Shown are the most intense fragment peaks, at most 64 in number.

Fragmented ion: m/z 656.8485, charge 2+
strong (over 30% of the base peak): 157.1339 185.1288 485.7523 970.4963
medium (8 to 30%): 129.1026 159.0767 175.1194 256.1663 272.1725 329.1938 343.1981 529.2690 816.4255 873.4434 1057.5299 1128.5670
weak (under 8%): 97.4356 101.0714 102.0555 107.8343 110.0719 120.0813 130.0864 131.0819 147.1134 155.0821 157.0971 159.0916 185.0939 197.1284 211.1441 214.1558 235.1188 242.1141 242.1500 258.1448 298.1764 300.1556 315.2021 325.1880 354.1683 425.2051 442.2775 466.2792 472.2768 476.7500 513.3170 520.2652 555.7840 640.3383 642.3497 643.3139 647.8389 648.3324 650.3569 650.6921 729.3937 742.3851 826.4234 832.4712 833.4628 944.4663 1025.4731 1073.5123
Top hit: ALASPGSSEALGPR
Estimated probability: 99%
Not ruled out: none
Molecular formula: C55H93N17O20 | Calculated mass: 1311.6783 Da | Share of listed intensity explained: 76% | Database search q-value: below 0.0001 | Source protein: GATA-type zinc finger protein 1 (Zglp1, Q1WG82) | Protein's organism: Mus musculus | Measured neutral mass: 1311.682 Da
Peak assignments: 102.0555 imm E, 131.0819 int AS-CO, 155.0821 int PG, 157.0971 int SP-CO, 157.1339 a2, 159.0767 int AS, 175.1194 y1, 185.0939 int SP, 185.1288 b2, 242.1141 int SPG, 256.1663 b3, 272.1725 y2, 315.2021 a4, 325.1880 b4-H2O, 329.1938 y3, 343.1981 b4, 442.2775 y4, 476.7500 y10-H2O++, 485.7523 y10++, 513.3170 y5, 520.2652 y11-H2O++, 529.2690 y11++, 555.7840 y12-H2O++, 647.8389 p-H2O++, 648.3324 p-NH3++, 729.3937 y7, 816.4255 y8, 873.4434 y9, 970.4963 y10, 1057.5299 y11, 1128.5670 y12
Probably mixed in: QLEAMVQQDPR, 2+, precursor 657.83. Ions: 242.1500 b2, 643.3139 y5, 742.3851 y6, 944.4663 y8, 1073.5123 y9

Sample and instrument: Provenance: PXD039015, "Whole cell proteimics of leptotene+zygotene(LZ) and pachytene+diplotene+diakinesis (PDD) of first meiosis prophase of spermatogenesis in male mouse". The sample originates from Mus musculus. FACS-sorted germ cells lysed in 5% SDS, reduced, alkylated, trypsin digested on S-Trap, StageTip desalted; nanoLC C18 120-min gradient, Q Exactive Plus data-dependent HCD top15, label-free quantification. Proteolysis was carried out with trypsin. The spectra come from Q Exactive Plus, and fragmentation was by HCD.